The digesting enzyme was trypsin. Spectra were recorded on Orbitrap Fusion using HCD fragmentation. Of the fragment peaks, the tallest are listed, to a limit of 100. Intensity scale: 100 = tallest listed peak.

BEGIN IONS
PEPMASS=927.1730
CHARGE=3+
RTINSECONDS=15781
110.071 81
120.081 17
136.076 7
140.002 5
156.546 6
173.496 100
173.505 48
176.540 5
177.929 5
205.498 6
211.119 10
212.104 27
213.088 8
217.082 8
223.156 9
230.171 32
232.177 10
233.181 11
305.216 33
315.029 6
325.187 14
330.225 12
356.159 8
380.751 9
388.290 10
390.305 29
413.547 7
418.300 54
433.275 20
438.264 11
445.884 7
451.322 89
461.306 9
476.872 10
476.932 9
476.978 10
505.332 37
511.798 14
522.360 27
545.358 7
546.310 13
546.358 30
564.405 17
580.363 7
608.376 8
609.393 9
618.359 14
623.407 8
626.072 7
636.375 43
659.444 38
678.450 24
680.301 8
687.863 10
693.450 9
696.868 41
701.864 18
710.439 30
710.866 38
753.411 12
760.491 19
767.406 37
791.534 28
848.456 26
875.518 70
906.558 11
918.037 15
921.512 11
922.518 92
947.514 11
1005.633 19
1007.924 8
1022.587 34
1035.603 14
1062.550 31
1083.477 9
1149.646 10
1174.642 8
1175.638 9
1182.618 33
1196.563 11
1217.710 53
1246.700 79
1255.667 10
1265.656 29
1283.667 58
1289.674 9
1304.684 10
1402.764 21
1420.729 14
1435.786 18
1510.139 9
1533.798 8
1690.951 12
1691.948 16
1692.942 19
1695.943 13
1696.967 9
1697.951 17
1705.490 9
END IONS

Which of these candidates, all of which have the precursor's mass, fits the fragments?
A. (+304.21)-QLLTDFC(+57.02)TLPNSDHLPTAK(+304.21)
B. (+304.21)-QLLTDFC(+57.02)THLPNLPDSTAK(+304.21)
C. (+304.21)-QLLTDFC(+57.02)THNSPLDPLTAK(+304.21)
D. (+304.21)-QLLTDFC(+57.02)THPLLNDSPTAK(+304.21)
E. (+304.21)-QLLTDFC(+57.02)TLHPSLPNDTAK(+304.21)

Option B: (+304.21)-QLLTDFC(+57.02)THLPNLPDSTAK(+304.21).

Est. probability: 99%
Explained peaks: {"110.07": "Imm-H", "120.08": "Imm-F", "212.10": "internal PN", "213.09": "internal PD", "217.08": "internal TD", "305.22": "tag ion", "325.19": "internal LPN", "433.28": "b1", "451.32": "y1", "505.33": "y2-NH3", "522.36": "y2", "546.36": "b2", "623.41": "y3", "659.44": "b3", "701.86": "b9-H2O²⁺", "710.44": "y4", "710.87": "b9²⁺", "760.49": "b4", "767.41": "b10²⁺", "875.52": "b5", "922.52": "y6", "1022.59": "b6", "1035.60": "y7", "1149.65": "y8", "1182.62": "b7", "1246.70": "y9", "1255.67": "a8", "1265.66": "b8-H2O", "1283.67": "b8", "1420.73": "b9", "1533.80": "b10"}